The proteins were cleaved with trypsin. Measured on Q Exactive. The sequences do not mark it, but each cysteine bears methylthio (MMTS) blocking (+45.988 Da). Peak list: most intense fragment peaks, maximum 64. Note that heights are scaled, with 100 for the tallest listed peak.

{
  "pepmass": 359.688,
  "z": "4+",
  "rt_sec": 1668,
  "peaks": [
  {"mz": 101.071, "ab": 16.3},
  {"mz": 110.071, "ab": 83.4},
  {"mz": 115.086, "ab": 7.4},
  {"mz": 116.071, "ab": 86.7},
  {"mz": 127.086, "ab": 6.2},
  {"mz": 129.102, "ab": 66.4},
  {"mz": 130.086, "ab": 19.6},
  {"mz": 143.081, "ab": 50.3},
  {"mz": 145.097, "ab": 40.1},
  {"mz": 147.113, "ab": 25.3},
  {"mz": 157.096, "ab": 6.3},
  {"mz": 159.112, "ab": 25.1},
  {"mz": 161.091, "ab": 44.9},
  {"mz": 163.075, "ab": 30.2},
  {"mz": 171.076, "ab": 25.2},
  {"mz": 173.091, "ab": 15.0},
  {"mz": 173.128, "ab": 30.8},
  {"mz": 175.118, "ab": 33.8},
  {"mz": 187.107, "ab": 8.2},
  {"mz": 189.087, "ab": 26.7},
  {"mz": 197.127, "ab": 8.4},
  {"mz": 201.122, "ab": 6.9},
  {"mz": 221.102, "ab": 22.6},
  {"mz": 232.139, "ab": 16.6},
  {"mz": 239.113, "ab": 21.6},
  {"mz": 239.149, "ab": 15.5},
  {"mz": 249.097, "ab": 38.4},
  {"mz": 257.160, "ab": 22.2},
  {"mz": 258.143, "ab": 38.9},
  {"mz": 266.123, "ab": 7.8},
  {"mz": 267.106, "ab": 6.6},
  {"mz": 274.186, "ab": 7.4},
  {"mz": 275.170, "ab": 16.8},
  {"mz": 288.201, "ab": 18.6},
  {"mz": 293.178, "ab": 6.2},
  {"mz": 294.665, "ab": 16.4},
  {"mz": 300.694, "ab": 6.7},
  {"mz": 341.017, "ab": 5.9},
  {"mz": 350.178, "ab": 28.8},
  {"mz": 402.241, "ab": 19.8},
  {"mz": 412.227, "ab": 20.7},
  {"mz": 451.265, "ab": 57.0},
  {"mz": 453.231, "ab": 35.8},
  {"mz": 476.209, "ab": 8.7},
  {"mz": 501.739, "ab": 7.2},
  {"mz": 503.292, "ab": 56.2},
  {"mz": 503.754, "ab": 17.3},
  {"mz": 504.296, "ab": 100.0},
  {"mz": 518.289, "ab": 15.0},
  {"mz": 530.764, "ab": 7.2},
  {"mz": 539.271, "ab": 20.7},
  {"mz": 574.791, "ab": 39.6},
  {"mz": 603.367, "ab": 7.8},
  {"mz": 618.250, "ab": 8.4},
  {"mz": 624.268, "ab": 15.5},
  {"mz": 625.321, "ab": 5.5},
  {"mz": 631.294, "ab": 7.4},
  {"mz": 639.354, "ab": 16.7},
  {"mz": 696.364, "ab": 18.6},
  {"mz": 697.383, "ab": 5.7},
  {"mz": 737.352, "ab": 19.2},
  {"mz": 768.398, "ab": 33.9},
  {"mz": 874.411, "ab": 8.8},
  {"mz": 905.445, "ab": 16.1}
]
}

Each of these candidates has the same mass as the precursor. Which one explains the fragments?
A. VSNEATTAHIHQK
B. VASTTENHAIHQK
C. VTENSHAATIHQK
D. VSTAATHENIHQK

D fits best.

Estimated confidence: 99%
Assignments:
147.113	y(1)
275.170	y(2)
412.227	y(3)
639.354	y(5)
768.398	y(6)
905.445	y(7)
453.231	y(7)^2
503.754	y(8)^2
539.271	y(9)^2
574.791	y(10)^2
625.321	y(11)^2
187.107	b(2)
129.102	y(1)-H2O
130.086	y(1)-NH3
257.160	y(2)-H2O
258.143	y(2)-NH3
530.764	y(9)-NH3^2
159.112	a(2)
101.071	imm(Q)
110.071	imm(H)